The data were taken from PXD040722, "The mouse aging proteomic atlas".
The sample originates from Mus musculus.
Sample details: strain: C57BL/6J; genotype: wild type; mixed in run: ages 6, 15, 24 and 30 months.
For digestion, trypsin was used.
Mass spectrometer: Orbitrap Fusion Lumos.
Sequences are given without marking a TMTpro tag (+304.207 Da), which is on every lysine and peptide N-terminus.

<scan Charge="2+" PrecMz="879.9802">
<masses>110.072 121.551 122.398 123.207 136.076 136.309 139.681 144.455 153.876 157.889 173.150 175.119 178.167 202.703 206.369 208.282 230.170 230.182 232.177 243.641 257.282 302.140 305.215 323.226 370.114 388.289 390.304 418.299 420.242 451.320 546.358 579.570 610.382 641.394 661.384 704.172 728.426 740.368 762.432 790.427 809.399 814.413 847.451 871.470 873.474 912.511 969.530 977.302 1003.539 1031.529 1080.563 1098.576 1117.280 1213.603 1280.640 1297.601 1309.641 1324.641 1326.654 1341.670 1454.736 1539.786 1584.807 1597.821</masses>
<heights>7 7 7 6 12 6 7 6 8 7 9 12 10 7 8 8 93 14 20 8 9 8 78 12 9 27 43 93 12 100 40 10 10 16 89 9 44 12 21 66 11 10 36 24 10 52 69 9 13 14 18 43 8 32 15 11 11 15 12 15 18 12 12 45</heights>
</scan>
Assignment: LQDEGPSSW(kyn)K
How sure: probable
PTMs: oxidation to kynurenine on W9
Elemental formula: C65[13C]14H125N15[15N]4O25
Calculated mass: 1757.9445 Da
Intensity explained: 62%
Residues whose order the peaks leave open: P6-S7
Explained peaks:
- 305.22: intact tag
- 390.30: a1
- 418.30: b1
- 451.32: y1
- 546.36: b2
- 641.39: y2
- 661.38: b3
- 728.43: y3
- 762.43: a4
- 790.43: b4
- 847.45: b5
- 871.47: precursor-NH3++
- 912.51: y5
- 969.53: y6
- 1003.54: a7
- 1031.53: b7
- 1080.56: y7-H2O
- 1098.58: y7
- 1213.60: y8
- 1324.64: y9-NH3
- 1341.67: y9